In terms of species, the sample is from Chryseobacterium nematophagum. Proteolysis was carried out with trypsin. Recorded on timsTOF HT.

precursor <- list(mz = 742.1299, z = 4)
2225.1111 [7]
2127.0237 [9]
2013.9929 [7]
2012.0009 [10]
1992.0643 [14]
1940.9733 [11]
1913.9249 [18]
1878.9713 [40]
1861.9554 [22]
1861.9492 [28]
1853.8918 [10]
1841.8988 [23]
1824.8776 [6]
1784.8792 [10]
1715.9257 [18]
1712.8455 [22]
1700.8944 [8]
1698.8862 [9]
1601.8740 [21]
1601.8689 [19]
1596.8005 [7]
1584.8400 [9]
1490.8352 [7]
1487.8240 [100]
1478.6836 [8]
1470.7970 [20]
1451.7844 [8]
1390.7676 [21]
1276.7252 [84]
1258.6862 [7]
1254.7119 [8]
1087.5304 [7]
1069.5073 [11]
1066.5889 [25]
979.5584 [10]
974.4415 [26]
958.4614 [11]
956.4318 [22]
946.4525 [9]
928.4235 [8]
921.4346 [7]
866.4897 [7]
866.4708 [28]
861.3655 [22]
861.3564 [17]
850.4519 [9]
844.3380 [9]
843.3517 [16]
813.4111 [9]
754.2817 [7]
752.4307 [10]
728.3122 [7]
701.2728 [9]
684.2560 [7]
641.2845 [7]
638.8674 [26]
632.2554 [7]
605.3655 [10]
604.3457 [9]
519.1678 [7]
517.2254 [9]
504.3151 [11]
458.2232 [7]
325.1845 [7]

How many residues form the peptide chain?
Length: 28 residues.

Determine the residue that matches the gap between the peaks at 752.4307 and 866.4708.
Delta = 114.0401; match: asparagine (N) (residue mass 114.0429).

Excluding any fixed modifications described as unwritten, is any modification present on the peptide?
None to report.

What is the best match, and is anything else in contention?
{"AASIDNSSDLIYNNPNPISLNFTAASKK": 0.99}

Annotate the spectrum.
| m/z | ion |
|---|---|
| 1487.8240 | y14 |
| 1276.7252 | y12 |
| 1878.9713 | y17 |
| 1861.9492 | y17-NH3 |
| 866.4708 | y8 |
| 638.8674 | y12²⁺ |
| 974.4415 | b10 |
| 1066.5889 | y10 |
| 956.4318 | b10-H2O |
| 1390.7676 | y13 |
| 1470.7970 | y14-NH3 |
| 1601.8689 | y15 |
| 1715.9257 | y16 |
| 861.3564 | b9 |
| 843.3517 | b9-H2O |
| 1992.0643 | y18 |
| 504.3151 | y5 |
| 1069.5073 | b11-H2O |
| 605.3655 | y6 |
| 979.5584 | y9 |
| 752.4307 | y7 |
| 844.3380 | b9-NH3 |
| 1698.8862 | y16-NH3 |
| 1584.8400 | y15-NH3 |
| 946.4525 | a10 |
| 1478.6836 | b14 |
| 728.3122 | b8-H2O |
| 1087.5304 | b11 |
| 458.2232 | b5 |
| 641.2845 | b7-H2O |
| 325.1845 | b4-H2O |